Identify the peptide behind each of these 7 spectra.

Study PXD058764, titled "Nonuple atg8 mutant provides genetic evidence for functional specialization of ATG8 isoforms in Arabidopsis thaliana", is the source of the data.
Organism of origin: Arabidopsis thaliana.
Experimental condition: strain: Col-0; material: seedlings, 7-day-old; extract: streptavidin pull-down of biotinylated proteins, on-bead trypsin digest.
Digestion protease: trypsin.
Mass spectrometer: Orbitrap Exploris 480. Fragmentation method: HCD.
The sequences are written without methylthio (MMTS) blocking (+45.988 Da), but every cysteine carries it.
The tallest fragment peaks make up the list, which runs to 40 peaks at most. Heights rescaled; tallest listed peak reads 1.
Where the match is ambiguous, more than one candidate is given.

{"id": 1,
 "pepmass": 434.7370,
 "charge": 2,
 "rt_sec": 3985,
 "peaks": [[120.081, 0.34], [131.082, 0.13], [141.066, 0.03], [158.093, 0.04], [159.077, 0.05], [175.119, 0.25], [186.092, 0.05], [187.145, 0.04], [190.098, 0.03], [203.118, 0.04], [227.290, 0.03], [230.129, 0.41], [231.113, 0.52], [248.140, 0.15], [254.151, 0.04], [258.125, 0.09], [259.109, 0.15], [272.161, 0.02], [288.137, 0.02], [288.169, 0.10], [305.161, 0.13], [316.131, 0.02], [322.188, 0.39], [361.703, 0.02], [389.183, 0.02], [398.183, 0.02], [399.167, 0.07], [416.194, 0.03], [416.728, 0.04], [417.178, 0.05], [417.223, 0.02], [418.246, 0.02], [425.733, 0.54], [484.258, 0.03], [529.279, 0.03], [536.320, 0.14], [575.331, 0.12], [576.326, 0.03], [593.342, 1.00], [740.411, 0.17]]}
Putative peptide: QFGTIFR
P(correct): 99%
Alternatives: none found
Formula: C41H61N11O10
Calculated mass: 867.4603 Da
Intensity explained: 75%
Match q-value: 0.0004
What each peak is: y(1)+ at 175.12, y(2)+ at 322.19, y(4)+ at 536.32, y(5)+ at 593.34, y(6)+ at 740.41, y(1)-NH3+ at 158.09, y(3)-NH3+ at 418.25, y(5)-H2O+ at 575.33, y(5)-H2O++ at 288.17, y(6)-H2O++ at 361.70, b(2)-H2O+ at 258.13, b(2)-NH3+ at 259.11, b(3)-NH3+ at 316.13, b(4)-H2O+ at 416.19, b(4)-NH3+ at 417.18, b(5)-H2O+ at 529.28, a(2)+ at 248.14, a(3)+ at 305.16, parent-H2O++ at 425.73, int(GT-CO) at 131.08, int(GT-H2O) at 141.07, int(GT) at 159.08, int(GTI-H2O) at 254.15, int(GTI) at 272.16, imm. F at 120.08

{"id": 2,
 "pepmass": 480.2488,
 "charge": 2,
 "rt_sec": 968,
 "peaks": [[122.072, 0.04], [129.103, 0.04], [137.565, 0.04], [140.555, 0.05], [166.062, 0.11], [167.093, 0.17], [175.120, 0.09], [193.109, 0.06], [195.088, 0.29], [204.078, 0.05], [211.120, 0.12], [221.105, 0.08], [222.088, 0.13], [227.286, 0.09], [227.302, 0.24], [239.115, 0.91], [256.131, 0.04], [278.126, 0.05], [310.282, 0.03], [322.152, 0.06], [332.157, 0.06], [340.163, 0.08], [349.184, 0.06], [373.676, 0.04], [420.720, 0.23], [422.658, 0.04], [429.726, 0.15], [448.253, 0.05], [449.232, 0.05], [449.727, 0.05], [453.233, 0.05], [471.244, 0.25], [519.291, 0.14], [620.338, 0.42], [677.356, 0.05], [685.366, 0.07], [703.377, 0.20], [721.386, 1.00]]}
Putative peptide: THTTAVSSR
P(correct): 99%
Alternatives: none found
Formula: C38H66N14O15
Calculated mass: 958.4832 Da
Intensity explained: 67%
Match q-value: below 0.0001
Organism: Arabidopsis thaliana
What each peak is: y(1)+ at 175.12, y(3)+ at 349.18, y(4)+ at 448.25, y(5)+ at 519.29, y(6)+ at 620.34, y(7)+ at 721.39, y(8)++ at 429.73, b(2)+ at 239.12, b(3)+ at 340.16, y(3)-NH3+ at 332.16, y(7)-H2O+ at 703.38, y(8)-H2O++ at 420.72, b(3)-H2O+ at 322.15, a(2)+ at 211.12, parent-H2O++ at 471.24

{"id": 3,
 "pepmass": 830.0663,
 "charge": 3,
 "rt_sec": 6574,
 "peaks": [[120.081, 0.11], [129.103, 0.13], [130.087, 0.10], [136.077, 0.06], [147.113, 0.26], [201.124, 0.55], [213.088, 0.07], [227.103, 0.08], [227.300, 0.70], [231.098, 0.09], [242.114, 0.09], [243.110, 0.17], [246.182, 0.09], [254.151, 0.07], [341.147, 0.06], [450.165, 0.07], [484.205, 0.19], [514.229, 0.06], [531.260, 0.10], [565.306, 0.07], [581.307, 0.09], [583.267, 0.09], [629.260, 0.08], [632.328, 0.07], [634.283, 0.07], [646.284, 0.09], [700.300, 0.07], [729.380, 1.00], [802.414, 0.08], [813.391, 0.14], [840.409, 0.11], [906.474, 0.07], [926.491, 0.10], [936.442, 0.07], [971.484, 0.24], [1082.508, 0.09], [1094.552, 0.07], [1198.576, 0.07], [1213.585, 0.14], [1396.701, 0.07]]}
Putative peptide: DIGPSLTEICSINQNQPEEQVK
P(correct): 90%
Alternatives: none found
Formula: C103H170N28O39S2
Calculated mass: 2487.1621 Da
Intensity explained: 61%
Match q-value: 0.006
What each peak is: y(1)+ at 147.11, y(2)+ at 246.18, y(5)+ at 632.33, y(6)+ at 729.38, y(8)+ at 971.48, y(10)+ at 1213.59, b(9)+ at 926.49, y(1)-H2O+ at 129.10, y(1)-NH3+ at 130.09, y(7)-NH3+ at 840.41, y(9)-NH3+ at 1082.51, b(6)-H2O+ at 565.31, a(2)+ at 201.12, int(TE-H2O) at 213.09, int(PE) at 227.10, int(TE) at 231.10, int(GPS) at 242.11, int(NQ) at 243.11, int(QPEE) at 484.21

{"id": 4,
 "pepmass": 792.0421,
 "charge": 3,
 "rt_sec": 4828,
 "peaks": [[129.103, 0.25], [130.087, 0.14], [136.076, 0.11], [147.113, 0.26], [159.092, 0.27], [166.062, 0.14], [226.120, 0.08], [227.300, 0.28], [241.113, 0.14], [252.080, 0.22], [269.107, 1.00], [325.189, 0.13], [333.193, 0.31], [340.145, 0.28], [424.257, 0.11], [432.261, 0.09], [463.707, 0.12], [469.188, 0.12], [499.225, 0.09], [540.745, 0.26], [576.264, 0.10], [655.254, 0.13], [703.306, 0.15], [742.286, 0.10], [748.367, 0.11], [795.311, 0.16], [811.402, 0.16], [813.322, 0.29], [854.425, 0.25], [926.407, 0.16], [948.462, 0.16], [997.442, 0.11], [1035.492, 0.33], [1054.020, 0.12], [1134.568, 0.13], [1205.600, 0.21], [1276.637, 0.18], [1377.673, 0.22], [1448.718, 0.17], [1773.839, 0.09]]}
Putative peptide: MHAEDASALATAAVSHSEYVWK
P(correct): 99%
Alternatives: none found
Formula: C104H156N28O34S
Calculated mass: 2373.1059 Da
Intensity explained: 80%
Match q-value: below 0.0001
What each peak is: y(1)+ at 147.11, y(2)+ at 333.19, y(3)+ at 432.26, y(6)+ at 811.40, y(7)+ at 948.46, y(8)+ at 1035.49, y(9)+ at 1134.57, y(10)+ at 1205.60, y(11)+ at 1276.64, y(12)+ at 1377.67, y(13)+ at 1448.72, y(21)+++ at 748.37, b(2)+ at 269.11, b(3)+ at 340.15, b(4)+ at 469.19, b(6)+ at 655.25, b(7)+ at 742.29, b(8)+ at 813.32, b(9)+ at 926.41, b(9)++ at 463.71, b(10)+ at 997.44, b(10)++ at 499.23, y(1)-H2O+ at 129.10, y(1)-NH3+ at 130.09, b(8)-H2O+ at 795.31, b(11)-H2O++ at 540.75, b(12)-H2O++ at 576.26, a(2)+ at 241.11, imm. Y at 136.08, imm. W at 159.09

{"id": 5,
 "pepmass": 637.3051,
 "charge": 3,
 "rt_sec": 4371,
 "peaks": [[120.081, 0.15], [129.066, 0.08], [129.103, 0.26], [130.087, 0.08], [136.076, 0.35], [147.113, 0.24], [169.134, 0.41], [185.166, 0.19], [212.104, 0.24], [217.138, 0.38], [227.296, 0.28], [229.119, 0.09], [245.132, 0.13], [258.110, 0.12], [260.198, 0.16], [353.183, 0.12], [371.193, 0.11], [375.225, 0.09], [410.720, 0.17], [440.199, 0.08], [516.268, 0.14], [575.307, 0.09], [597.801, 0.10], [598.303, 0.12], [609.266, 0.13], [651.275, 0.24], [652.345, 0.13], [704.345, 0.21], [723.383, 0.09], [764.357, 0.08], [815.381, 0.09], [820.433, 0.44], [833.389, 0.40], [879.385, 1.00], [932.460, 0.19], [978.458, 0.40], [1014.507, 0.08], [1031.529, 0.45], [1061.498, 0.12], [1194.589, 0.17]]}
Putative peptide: YRSEDLDVVEEEADLK
P(correct): 99%
Alternatives: none found
Formula: C81H128N20O33
Calculated mass: 1908.8953 Da
Intensity explained: 56%
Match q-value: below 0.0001
What each peak is: y(1)+ at 147.11, y(2)+ at 260.20, y(3)+ at 375.23, y(5)+ at 575.31, y(6)+ at 704.35, y(7)+ at 833.39, y(8)+ at 932.46, y(9)+ at 1031.53, y(9)++ at 516.27, b(5)+ at 651.28, b(6)+ at 764.36, b(7)+ at 879.39, b(7)++ at 440.20, b(8)+ at 978.46, y(1)-H2O+ at 129.10, y(1)-NH3+ at 130.09, y(7)-H2O+ at 815.38, y(9)-NH3+ at 1014.51, int(DL) at 229.12, imm. Y at 136.08

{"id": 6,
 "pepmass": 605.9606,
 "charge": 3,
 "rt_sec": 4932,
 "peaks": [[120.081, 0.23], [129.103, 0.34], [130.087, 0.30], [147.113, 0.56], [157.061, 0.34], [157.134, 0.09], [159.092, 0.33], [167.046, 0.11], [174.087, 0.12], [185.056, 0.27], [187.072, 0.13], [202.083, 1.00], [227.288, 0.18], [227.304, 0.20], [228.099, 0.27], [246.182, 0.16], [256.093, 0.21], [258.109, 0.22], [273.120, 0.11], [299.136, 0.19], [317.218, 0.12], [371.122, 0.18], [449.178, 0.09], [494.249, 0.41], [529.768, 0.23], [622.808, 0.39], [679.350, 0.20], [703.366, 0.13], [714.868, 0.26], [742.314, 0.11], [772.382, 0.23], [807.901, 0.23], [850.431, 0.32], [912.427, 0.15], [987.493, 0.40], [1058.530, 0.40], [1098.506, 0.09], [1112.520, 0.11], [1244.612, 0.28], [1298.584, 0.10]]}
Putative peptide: SNADALWAHFQEEAVK
P(correct): 99%
Alternatives: none found
Formula: C81H118N22O26
Calculated mass: 1814.8588 Da
Intensity explained: 79%
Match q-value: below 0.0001
What each peak is: y(1)+ at 147.11, y(2)+ at 246.18, y(3)+ at 317.22, y(6)+ at 703.37, y(7)+ at 850.43, y(8)+ at 987.49, y(8)++ at 494.25, y(9)+ at 1058.53, y(9)++ at 529.77, y(10)+ at 1244.61, y(10)++ at 622.81, y(11)++ at 679.35, y(12)++ at 714.87, y(13)++ at 772.38, y(14)++ at 807.90, b(2)+ at 202.08, b(3)+ at 273.12, y(1)-H2O+ at 129.10, y(1)-NH3+ at 130.09, b(2)-NH3+ at 185.06, b(3)-NH3+ at 256.09, b(4)-NH3+ at 371.12, a(2)+ at 174.09, int(AD) at 187.07, int(QE) at 258.11, imm. F at 120.08, imm. W at 159.09

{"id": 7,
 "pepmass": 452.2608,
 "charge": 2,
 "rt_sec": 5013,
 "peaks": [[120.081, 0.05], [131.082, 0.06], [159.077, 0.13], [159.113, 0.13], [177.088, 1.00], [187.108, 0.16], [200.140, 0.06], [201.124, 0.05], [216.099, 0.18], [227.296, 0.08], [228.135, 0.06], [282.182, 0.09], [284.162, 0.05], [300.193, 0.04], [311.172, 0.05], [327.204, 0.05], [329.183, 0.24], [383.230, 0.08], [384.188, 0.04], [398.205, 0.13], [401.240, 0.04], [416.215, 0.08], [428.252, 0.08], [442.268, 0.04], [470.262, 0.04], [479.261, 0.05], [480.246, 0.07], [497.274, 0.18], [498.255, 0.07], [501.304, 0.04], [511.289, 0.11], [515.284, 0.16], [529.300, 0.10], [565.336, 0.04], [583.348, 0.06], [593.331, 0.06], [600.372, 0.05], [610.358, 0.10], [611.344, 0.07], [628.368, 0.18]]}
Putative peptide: VSITNIVSA
P(correct): 99%
Alternatives: none found
Formula: C39H70N10O14
Calculated mass: 902.5073 Da
Intensity explained: 78%
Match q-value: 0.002
What each peak is: y(2)+ at 177.09, b(2)+ at 187.11, b(3)+ at 300.19, b(4)+ at 401.24, b(5)+ at 515.28, b(6)+ at 628.37, y(2)-H2O+ at 159.08, b(3)-H2O+ at 282.18, b(4)-H2O+ at 383.23, b(5)-H2O+ at 497.27, b(5)-NH3+ at 498.26, b(6)-H2O+ at 610.36, b(6)-NH3+ at 611.34, a(2)+ at 159.11, a(6)+ at 600.37, int(NI-CO) at 200.14, int(SI) at 201.12, int(TN) at 216.10, int(NI) at 228.14, int(ITN-H2O) at 311.17, int(NIV) at 327.20, int(ITN) at 329.18, int(SITN) at 416.22, int(TNIV) at 428.25, int(ITNI) at 442.27